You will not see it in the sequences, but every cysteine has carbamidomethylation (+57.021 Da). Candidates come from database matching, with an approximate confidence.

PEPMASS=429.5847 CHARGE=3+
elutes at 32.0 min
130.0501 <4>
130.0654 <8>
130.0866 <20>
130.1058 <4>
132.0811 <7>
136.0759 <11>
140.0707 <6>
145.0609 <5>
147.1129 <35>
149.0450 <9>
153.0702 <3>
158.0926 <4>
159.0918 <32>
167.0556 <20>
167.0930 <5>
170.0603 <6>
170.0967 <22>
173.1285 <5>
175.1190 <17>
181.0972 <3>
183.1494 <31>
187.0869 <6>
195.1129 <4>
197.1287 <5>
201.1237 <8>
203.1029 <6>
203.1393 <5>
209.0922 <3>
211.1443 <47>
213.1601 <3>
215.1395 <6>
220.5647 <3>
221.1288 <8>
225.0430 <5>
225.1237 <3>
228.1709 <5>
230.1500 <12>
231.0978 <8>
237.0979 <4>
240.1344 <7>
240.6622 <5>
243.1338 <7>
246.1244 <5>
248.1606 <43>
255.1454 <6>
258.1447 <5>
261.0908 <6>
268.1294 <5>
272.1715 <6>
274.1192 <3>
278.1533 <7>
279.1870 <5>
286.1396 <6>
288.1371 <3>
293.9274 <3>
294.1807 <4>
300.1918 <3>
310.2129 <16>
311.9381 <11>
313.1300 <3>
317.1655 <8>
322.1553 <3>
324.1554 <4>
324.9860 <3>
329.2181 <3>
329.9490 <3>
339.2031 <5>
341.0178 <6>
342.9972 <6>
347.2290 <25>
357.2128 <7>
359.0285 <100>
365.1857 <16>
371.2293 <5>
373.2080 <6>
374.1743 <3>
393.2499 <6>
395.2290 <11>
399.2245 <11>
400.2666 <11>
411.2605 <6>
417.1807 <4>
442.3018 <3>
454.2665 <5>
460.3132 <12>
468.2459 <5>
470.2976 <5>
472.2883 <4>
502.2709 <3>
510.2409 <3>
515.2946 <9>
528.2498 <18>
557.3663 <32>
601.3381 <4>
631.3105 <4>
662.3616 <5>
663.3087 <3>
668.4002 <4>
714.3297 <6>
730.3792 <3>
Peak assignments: 147.1129 y1, 248.1606 y2, 347.2290 y3, 460.3132 y4, 557.3663 y5, 279.1870 y5²⁺, 228.1709 b2, 357.2128 b3, 470.2976 b4, 601.3381 b5, 730.3792 b6, 130.0866 y1-NH3, 230.1500 y2-H2O, 442.3018 y4-H2O, 668.4002 y6-H2O, 211.1443 b2-NH3, 339.2031 b3-H2O, 329.2181 a3, 310.2129 internal-PLV, 371.2293 internal-KEL, 374.1743 internal-ELM, 411.2605 internal-PLVT, 502.2709 internal-KELM
Possible peptides:
* VKELMEPLVTK, probability 0.99
Precursor mass error: +0.6 ppm | Intensity explained: 32% | Protein: Apolipoprotein C-IV (APOC4, A0A9L0SV57) | Position in protein: 54-64 | Precursor neutral mass: 1285.732 Da

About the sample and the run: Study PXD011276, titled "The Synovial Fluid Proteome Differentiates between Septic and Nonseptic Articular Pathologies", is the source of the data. The biological material was derived from Equus caballus. The digest was prepared with trypsin. Spectra were acquired on Q Exactive.